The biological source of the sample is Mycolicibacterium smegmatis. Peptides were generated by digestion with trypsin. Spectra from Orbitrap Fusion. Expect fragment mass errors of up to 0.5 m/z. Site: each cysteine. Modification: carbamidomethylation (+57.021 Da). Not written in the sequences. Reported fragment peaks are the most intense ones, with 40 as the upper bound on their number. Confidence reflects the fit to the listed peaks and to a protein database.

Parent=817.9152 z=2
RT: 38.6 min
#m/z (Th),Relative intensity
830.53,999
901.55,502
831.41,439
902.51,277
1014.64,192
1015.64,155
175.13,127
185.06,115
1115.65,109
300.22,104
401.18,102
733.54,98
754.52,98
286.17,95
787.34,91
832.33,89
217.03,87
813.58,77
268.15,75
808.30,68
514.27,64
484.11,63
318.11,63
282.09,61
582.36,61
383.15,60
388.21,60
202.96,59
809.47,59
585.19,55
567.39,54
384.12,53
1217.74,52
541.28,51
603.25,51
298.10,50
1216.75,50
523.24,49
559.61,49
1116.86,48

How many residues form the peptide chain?
Residues: 16.

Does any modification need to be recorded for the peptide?
No, there is none to report.

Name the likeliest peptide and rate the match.
- TDTTTTLAPGATVTER	confident

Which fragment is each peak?
830.53 = y8, 901.55 = y9, 831.41 = y8 isotope, 902.51 = b9, 1014.64 = y10, 1015.64 = y10 isotope, 175.13 = y1, 1115.65 = y11, 300.22 = b3-H2O, 401.18 = b4-H2O, 733.54 = y7, 286.17 = y2-H2O, 787.34 = b8-H2O, 217.03 = b2, 813.58 = y8-NH3, 318.11 = b3, 388.21 = y3-NH3, 603.25 = b6-H2O, 1216.75 = y12

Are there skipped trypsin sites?
None were missed.

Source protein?
Histidinol dehydrogenase (hisD, A0QX81), residues 111 to 126.

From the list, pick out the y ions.
y1, y7, y8, y9, y10, y11 and y12.